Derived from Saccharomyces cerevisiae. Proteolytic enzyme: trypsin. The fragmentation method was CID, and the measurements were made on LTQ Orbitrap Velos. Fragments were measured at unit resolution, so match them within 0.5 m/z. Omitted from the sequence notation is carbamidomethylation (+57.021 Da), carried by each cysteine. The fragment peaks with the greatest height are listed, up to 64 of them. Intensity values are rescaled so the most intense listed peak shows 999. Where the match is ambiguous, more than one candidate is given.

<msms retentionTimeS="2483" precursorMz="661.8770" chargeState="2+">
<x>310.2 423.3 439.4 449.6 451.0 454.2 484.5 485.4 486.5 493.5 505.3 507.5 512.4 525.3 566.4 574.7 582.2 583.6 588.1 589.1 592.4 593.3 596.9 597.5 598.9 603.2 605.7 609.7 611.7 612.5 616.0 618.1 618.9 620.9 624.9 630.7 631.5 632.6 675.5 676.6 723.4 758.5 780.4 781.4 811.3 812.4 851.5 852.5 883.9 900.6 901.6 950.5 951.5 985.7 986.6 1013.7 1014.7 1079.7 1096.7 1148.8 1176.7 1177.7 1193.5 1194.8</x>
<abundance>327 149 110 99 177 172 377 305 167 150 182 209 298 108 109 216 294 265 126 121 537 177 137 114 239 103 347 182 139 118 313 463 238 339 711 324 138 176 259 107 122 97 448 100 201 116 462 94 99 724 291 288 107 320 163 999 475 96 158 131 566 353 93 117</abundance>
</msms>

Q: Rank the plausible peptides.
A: LLERYPQLYK (prob. 0.99)

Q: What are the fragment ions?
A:
310.2 y2
423.3 y3
484.5 y7^2
512.4 b4
605.7 y9^2
675.5 b5
676.6 b5+i
900.6 b7
901.6 b7+i
1013.7 b8
1014.7 b8+i
1096.7 y8
1176.7 b9
1177.7 b9+i

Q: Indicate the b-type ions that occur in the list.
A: b4, b5, b7, b8 and b9.

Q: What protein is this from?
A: Phospholipid-transporting ATPase DRS2 (DRS2, P39524), residues 1072 to 1081.

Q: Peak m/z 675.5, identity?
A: m/z 675.5 is due to b5, that is, the first 5 residues (LLERY), charge 1+.

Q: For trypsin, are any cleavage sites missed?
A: Number missed: 1, directly after R4.